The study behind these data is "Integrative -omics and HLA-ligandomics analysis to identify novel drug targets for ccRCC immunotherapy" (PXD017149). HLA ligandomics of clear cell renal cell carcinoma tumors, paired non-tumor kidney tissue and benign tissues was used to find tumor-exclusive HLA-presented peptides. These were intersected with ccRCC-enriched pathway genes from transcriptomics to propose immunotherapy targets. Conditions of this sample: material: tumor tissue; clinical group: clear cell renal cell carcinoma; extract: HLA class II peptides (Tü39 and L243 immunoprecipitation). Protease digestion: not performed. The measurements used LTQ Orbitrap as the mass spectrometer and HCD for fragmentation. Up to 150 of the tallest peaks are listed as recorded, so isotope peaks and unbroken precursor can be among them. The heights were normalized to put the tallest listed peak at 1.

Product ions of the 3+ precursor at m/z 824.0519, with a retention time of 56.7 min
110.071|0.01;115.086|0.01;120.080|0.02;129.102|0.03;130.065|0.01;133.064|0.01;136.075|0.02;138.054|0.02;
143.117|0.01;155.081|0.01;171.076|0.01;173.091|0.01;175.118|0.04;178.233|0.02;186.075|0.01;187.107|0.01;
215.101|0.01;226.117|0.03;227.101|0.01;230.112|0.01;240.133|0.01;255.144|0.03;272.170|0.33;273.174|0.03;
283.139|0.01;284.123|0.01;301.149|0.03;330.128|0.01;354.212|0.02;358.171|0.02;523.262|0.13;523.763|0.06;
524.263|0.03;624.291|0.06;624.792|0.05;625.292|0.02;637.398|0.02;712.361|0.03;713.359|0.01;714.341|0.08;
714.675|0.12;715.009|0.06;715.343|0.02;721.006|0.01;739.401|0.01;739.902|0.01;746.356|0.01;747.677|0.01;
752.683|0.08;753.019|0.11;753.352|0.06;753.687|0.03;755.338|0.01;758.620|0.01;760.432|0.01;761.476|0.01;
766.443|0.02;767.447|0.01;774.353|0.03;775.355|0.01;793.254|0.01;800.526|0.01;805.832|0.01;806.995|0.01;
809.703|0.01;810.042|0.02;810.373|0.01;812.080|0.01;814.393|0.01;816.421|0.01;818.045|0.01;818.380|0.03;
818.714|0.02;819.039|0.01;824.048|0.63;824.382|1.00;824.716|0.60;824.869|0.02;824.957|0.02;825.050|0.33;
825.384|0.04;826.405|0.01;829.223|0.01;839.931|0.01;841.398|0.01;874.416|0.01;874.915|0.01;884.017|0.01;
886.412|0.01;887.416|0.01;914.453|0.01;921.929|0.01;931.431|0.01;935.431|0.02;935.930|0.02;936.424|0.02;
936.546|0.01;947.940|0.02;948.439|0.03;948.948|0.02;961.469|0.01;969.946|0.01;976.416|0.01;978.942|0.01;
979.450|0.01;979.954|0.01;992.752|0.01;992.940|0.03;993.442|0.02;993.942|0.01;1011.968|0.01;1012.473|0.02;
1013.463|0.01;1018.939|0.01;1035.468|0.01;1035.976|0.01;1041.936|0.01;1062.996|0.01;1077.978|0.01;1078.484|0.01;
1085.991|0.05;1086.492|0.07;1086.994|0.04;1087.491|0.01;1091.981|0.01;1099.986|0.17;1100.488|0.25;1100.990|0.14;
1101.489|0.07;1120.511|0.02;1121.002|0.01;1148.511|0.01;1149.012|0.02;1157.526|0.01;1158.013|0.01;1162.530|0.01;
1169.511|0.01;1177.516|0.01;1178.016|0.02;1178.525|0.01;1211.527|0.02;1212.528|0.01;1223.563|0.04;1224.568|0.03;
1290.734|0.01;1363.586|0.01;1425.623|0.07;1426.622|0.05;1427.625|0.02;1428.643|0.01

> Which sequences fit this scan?
VDDTQFVRFDSDAASQRMEPR (confident, 99%)

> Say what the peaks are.
120.08: imm F, 175.12: y1, 187.11: a2, 215.10: b2, 227.10: int(EP), 230.11: int(TQ), 255.14: y2-NH3, 272.17: y2, 273.17: y2 iso1, 330.13: b3, 358.17: int(AASQ), 523.26: y9²⁺, 523.76: y9²⁺ iso1, 524.26: y9²⁺ iso2, 624.29: y11²⁺, 624.79: y11²⁺ iso1, 625.29: y11²⁺ iso2, 714.34: y18³⁺, 714.68: y18³⁺ iso1, 715.01: y18³⁺ iso2, 715.34: y18³⁺ iso3, 752.68: y19³⁺, 753.02: y19³⁺ iso1, 753.35: y19³⁺ iso2, 753.69: y19³⁺ iso3, 755.34: y13²⁺, 818.05: p-H2O³⁺, 818.38: p-NH3³⁺, 818.71: p-NH3³⁺ iso1, 824.05: p³⁺, 824.38: p³⁺ iso1, 824.72: p³⁺ iso2, 825.05: p³⁺ iso3, 874.42: y15-NH3²⁺, 874.92: y15-NH3²⁺ iso1, 886.41: y7-NH3, 887.42: y7-NH3 iso1, 947.94: y16-NH3²⁺, 948.44: y16-NH3²⁺ iso1, 948.95: y16-NH3²⁺ iso2, 961.47: b8, 969.95: b17²⁺, 1011.97: y17-NH3²⁺, 1012.47: y17-NH3²⁺ iso1, 1035.47: b18²⁺, 1035.98: b18²⁺ iso1, 1099.99: b19²⁺, 1100.49: b19²⁺ iso1, 1100.99: b19²⁺ iso2, 1101.49: b19²⁺ iso3, 1148.51: b20²⁺, 1149.01: b20²⁺ iso1, 1177.52: y20-NH3²⁺, 1178.02: y20-NH3²⁺ iso1, 1178.53: y20-NH3²⁺ iso2, 1223.56: b10, 1224.57: b10 iso1, 1425.62: b12, 1426.62: b12 iso1, 1427.63: b12 iso2